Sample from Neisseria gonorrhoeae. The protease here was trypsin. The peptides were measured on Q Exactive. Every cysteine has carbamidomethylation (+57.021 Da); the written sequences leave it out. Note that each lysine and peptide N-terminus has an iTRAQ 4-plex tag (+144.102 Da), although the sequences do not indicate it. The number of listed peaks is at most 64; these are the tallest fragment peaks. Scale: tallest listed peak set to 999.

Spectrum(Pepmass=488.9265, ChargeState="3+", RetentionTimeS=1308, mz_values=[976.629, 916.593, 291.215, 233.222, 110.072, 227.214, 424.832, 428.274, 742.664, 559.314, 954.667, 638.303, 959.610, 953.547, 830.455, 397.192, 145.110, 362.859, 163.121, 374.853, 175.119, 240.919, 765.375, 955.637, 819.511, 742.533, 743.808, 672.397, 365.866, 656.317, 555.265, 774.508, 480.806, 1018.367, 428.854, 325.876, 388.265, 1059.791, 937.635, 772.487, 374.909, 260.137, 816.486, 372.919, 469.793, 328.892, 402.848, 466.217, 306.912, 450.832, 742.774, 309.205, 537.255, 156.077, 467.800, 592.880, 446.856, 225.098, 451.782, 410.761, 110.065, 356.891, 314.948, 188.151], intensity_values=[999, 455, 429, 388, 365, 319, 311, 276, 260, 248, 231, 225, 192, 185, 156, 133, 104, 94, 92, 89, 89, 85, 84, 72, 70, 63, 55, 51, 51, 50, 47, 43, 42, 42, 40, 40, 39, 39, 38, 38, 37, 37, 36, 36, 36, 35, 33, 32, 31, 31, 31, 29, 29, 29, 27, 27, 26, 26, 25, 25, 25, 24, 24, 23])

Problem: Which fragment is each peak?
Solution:
mz,ion
291.215,y1 +K
428.274,y2 +H
559.314,y3 +M
672.397,y4 +L
260.137,b1 +N[+0.9840]
397.192,b2 +H
555.265,b4 +SA
656.317,b5 +T
466.217,b3-H2O
537.255,b4-H2O
638.303,b5-H2O
110.072,imm. H
145.110,intact tag

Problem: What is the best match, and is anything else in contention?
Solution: N[+0.9840]HSATHLMHK 99%

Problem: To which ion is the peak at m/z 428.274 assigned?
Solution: The ion y2 gives the peak at m/z 428.274; it corresponds to the last 2 residues (HK), charge 1+.